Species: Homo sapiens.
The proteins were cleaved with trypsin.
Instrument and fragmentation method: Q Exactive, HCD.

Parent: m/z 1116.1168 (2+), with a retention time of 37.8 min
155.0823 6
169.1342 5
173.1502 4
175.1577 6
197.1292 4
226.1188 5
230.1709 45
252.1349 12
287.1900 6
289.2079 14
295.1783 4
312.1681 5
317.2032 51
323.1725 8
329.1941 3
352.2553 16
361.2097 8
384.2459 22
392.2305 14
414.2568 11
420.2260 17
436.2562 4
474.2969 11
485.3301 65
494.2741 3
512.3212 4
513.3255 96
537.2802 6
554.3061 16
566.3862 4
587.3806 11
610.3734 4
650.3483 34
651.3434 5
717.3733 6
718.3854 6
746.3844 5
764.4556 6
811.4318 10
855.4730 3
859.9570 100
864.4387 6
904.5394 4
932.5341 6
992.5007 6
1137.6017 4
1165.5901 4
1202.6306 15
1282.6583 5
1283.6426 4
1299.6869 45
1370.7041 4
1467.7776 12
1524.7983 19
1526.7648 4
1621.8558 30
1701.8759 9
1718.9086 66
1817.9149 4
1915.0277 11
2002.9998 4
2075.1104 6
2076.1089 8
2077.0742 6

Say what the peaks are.
y3 +GPR at 329.1941 | y5 +PQ at 554.3061 | y6 +Y at 717.3733 | y7 +F at 864.4387 | y8 +Q at 992.5007 | y10 +PL at 1202.6306 | y11 +P at 1299.6869 | y11++ at 650.3483 | y13 +PA at 1467.7776 | y14 +G at 1524.7983 | y15 +P at 1621.8558 | y15++ at 811.4318 | y16 +P at 1718.9086 | y16++ at 859.9570 | y18 +PV at 1915.0277 | b1 +[TMT6plex]-S at 317.2032 | b2 +P at 414.2568 | b3 +V at 513.3255 | b4 +P at 610.3734 | b6 +PG at 764.4556 | y3-NH3 at 312.1681 | y5-NH3 at 537.2802 | y11-NH3 at 1282.6583 | y16-NH3 at 1701.8759 | a1 at 289.2079 | a3 at 485.3301 | int(PG) at 155.0823 | int(PV-CO) at 169.1342 | int(PV) at 197.1292 | int(PQ) at 226.1188 | int(PPG) at 252.1349 | int(PGPA) at 323.1725 | int(PPGPA) at 420.2260 | int(PPLQ) at 436.2562 | int(PPLQFY) at 746.3844 | cleaved tag at 230.1709

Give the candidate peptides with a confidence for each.
[TMT6plex]-SPVPPGPAPPLQFYPQGPR, almost certain, 99%

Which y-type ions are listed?
y3, y5, y6, y7, y8, y10, y11, y13, y14, y15, y16 and y18.

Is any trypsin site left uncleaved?
None present.

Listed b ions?
b1, b2, b3, b4 and b6.